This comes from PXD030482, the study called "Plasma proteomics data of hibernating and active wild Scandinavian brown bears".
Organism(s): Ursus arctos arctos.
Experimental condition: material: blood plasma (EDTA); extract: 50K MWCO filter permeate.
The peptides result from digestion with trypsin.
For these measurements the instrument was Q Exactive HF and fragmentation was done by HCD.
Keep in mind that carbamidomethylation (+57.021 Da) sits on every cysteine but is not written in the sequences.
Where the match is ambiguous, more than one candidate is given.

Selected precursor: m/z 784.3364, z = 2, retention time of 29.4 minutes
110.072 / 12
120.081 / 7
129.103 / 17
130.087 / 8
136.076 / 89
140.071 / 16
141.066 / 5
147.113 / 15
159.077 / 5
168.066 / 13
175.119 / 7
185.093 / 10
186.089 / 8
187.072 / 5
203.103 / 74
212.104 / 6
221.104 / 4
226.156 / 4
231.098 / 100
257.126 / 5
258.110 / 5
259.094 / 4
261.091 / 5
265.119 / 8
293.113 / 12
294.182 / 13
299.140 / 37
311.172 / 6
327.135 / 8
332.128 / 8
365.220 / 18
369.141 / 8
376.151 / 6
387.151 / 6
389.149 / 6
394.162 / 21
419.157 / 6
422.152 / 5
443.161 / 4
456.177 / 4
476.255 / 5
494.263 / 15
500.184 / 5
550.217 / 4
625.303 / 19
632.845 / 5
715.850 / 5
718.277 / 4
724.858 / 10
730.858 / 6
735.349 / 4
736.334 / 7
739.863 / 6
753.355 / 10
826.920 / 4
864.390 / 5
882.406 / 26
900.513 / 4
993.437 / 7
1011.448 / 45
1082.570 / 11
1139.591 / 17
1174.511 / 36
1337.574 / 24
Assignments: b2+ at 231.098 | immonium Y at 136.076 | a2+ at 203.103 | y8+ at 1011.448 | int YY-CO at 299.140 | y9+ at 1174.511 | y7+ at 882.406 | y10+ at 1337.574 | b3+ at 394.162 | y5+ at 625.303 | y3+ at 365.220 | y1-H2O+ at 129.103 | y1+ at 147.113 | y4+ at 494.263 | y2+ at 294.182 | int EY at 293.113 | int EEQ-H2O at 369.141 | int YY at 327.135 | int MEA at 332.128 | y1-NH3+ at 130.087 | int EY-CO at 265.119 | immonium F at 120.081 | y8-H2O+ at 993.437 | y6-NH3+ at 736.334 | b3-H2O+ at 376.151 | int EQM at 389.149 | int EEQ at 387.151 | int ME at 261.091 | y4-H2O+ at 476.255 | y7-H2O+ at 864.390 | int EQ at 258.110 | int EYY at 456.177 | y6-H2O+ at 735.349 | int YEEQ at 550.217 | int EE at 259.094
Peptide matches:
- TEYYEEQMEAFK | 0.99
Formula: C70H98N14O25S
Calculated monoisotopic mass: 1566.6548 Da
Error: +2.2 ppm
Matched intensity: 76%
Bond coverage: 9 of 11
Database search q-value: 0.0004
Precursor neutral mass: 1566.658 Da
Order not shown by the fragments: T1-E2, E6-Q7